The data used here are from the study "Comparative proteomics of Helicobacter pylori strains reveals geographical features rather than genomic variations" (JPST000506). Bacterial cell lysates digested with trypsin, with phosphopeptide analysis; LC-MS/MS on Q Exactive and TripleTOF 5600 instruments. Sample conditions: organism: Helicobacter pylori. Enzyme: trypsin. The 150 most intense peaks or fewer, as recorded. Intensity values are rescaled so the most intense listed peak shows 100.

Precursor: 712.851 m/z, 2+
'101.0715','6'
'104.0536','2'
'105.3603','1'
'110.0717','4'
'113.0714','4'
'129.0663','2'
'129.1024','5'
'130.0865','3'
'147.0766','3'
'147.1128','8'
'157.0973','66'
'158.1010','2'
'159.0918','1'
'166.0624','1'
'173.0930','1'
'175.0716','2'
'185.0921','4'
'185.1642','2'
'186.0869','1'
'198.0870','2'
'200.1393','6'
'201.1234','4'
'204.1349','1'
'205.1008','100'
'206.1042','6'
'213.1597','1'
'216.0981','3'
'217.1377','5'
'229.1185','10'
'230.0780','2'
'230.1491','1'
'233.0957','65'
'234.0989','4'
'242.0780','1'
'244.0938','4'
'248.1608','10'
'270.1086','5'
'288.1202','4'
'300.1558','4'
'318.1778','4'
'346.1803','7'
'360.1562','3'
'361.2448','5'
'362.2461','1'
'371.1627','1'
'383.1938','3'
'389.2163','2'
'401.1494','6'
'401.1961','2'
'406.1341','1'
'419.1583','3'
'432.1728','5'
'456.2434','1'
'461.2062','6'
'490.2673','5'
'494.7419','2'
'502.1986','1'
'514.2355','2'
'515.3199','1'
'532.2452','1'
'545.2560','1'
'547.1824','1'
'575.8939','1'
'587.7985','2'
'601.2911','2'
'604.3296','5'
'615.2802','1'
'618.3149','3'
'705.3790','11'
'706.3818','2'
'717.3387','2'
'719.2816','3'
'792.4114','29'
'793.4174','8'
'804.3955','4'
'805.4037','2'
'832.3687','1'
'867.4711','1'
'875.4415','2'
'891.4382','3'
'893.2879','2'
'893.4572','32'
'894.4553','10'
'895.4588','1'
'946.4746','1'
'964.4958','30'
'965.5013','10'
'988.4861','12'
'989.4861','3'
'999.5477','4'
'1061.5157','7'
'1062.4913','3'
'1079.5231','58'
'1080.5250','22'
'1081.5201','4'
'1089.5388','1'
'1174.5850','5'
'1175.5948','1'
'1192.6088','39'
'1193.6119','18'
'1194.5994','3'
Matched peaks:
y1 147.1128
y2 248.1608
y3 361.2448
y5 604.3296
y6 705.3790
y7 792.4114
y8 893.4572
y9 964.4958
y10 1079.5231
y11 1192.6088
b2 233.0957
b3 346.1803
b4 461.2062
b5 532.2452
y1-18 129.1024
y1-17 130.0865
y2-18 230.1491
y8-18 875.4415
y10-18 1061.5157
y10-17 1062.4913
y11-18(2+) 587.7985
b5-18 514.2355
b6-18 615.2802
a2 205.1008
int(AT) 173.0930
int(TN-18) 198.0870
int(ID-28) 201.1234
int(TN) 216.0981
int(ID) 229.1185
int(NE) 244.0938
int(DAT-18) 270.1086
int(DAT) 288.1202
int(IDA) 300.1558
int(MID) 360.1562
int(STNE) 432.1728
immonium M 104.0536
a2 isotope 206.1042
b2 isotope 234.0989
y3 isotope 362.2461
y6 isotope 706.3818
y7 isotope 793.4174
y8 isotope 894.4553
y8 2nd isotope 895.4588
y9 isotope 965.5013
y10 isotope 1080.5250
y10 2nd isotope 1081.5201
y11 isotope 1193.6119
Proposed peptides:
1) TMIDATSTNEITK (almost certain, 99%)
Formula: C58H101N15O24S
Matched intensity: 73%
Bonds covered: 10 of 12
Precursor neutral mass: 1423.687 Da